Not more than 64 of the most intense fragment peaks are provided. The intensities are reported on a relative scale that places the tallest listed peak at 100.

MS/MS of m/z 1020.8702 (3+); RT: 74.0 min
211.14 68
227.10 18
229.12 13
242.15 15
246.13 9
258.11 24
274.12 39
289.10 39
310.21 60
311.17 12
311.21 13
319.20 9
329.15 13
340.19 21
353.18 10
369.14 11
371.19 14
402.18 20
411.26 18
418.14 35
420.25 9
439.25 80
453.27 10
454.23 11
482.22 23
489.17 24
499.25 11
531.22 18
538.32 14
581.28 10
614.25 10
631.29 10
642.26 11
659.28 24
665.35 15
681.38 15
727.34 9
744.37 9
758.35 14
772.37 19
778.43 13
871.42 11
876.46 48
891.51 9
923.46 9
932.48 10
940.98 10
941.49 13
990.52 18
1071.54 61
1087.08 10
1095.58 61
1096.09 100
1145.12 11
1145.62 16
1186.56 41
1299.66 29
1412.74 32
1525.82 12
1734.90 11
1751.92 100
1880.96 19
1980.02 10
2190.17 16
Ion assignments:
y3+ +TAK 319.20
y4+ +T 420.25
y10+ 1071.54
y11+ +D 1186.56
y12+ +I 1299.66
y13+ +L 1412.74
y14+ +I 1525.82
y16+ +PE 1751.92
y16++ 876.46
y17+ +E 1880.96
y17++ 940.98
y18+ +V 1980.02
y18++ 990.52
y20+ +PI 2190.17
y20++ 1095.58
y21++ +V 1145.12
b2+ +IC[Carbamidomethyl] 274.12
b3+ +Q 402.18
b4+ +E 531.22
b6+ +AG 659.28
b7+ +L 772.37
b8+ +V 871.42
y9-NH3++ 499.25
y16-NH3+ 1734.90
y17-NH3++ 932.48
y20-NH3++ 1087.08
b6-NH3+ 642.26
a2+ 246.13
a6+ 631.29
a7+ 744.37
int(PI) 211.14
int(EP) 227.10
int(VE) 229.12
int(AGL) 242.15
int(QE) 258.11
int(C[Carbamidomethyl]Q) 289.10
int(LVP) 310.21
int(QEA) 329.15
int(PEI) 340.19
int(EAGL) 371.19
int(C[Carbamidomethyl]QE) 418.14
int(PIVE) 439.25
int(PEIL) 453.27
int(C[Carbamidomethyl]QEA) 489.17
int(PIVEPE) 665.35
int(PEILID) 681.38
y17++ M+1 941.49
y20++ M+1 1096.09
y21++ M+1 1145.62
Sequence: IC[Carbamidomethyl]QEAGLVPIVEPEILIDGTH[Carbamidomethyl]DLATTAK (about even, 45%); alternatively IC[Carbamidomethyl]QEAGLVPIVEPEILIDGTHD[Carbamidomethyl]LATTAK (less likely, 25%)
Too few site-determining ions to place the modification firmly.
Precursor neutral mass: 3059.589 Da

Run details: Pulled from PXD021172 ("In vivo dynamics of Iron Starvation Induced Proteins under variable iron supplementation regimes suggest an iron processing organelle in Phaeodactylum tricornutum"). The biological material was derived from Phaeodactylum tricornutum. Cleavage enzyme: trypsin. For these measurements the instrument was Q Exactive Plus.